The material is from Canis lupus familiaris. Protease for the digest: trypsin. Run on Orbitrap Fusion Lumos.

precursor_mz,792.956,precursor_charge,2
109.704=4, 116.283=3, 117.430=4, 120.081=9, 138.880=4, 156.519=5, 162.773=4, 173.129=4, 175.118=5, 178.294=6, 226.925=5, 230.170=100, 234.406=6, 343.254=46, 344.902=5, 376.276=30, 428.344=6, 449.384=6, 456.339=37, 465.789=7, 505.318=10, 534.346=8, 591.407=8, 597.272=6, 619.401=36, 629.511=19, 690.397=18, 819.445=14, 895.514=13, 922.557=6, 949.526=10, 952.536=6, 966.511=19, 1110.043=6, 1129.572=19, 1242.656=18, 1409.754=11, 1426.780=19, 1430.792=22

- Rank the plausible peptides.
  [TMT6plex]-LLYFEGQEK[TMT6plex] [confident, 99%]

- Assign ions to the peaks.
  - 376.276: y1 +K[TMT6plex]
- 505.318: y2 +E
- 690.397: y4 +GQ
- 819.445: y5 +E
- 966.511: y6 +F
- 1129.572: y7 +Y
- 1242.656: y8 +L
- 343.254: b1 +[TMT6plex]-L
- 456.339: b2 +L
- 619.401: b3 +Y
- 895.514: b5 +FE
- 952.536: b6 +G
- 428.344: a2
- 591.407: a3
- 120.081: imm. F
- 230.170: whole tag

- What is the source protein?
  Collagen type IV alpha 2 chain (COL4A2, A0A8I3PJI8), residues 1873 to 1881; the same sequence is also encoded elsewhere (other genes: 4).